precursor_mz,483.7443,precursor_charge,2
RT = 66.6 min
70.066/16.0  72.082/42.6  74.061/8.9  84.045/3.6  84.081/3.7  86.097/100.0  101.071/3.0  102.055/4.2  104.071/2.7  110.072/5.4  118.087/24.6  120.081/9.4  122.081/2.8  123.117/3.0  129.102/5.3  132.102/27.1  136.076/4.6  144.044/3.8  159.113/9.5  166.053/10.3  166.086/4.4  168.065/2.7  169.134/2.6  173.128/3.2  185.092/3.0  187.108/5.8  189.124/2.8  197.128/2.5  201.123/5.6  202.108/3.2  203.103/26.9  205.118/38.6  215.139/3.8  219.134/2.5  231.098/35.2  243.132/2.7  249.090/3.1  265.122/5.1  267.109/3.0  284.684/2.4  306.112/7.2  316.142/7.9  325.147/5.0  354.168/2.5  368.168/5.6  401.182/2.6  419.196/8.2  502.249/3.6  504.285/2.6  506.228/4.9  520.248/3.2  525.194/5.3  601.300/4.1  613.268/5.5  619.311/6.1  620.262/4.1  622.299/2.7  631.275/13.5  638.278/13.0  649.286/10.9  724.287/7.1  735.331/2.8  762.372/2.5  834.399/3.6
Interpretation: TEIGTM(+15.99)ISV
Confidence: 98%
Also possible: -
Mods: oxidation on M6; Formula: C40H71N9O16S; Calculated monoisotopic mass: 965.4739 Da; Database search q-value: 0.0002; Protein: Protein PRRC2C (PRRC2C, Q9Y520); Protein's organism: Homo sapiens; Stretches of unproven order: T1-E2, I3-T5
Ion assignments:
118.087 → y1
205.118 → y2
231.098 → b2
502.249 → b5
649.286 → b6
762.372 → b7
187.108 → y2-H2O
631.275 → b6-H2O
74.061 → a1
203.103 → a2
173.128 → internal-IS-CO
201.123 → internal-IS
215.139 → internal-EI-CO
243.132 → internal-EI
249.090 → internal-TM(+15.99)
306.112 → internal-GTM(+15.99)
419.196 → internal-IGTM(+15.99)
72.082 → V immonium
84.045 → E-H2O immonium
86.097 → L/I immonium
102.055 → E immonium

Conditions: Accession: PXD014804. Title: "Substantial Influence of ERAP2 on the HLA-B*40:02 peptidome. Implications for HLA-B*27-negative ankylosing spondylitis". The sample was prepared from Homo sapiens. The sample: strain: HMy2.C1R transfected with HLA-B*40:02; material: B lymphoblastoid cells; extract: HLA class I-bound peptides (W6/32 immunoaffinity, acid elution). Data were acquired on peptides that had not been treated with a protease. Tandem mass spectra were obtained on Q Exactive by means of HCD fragmentation.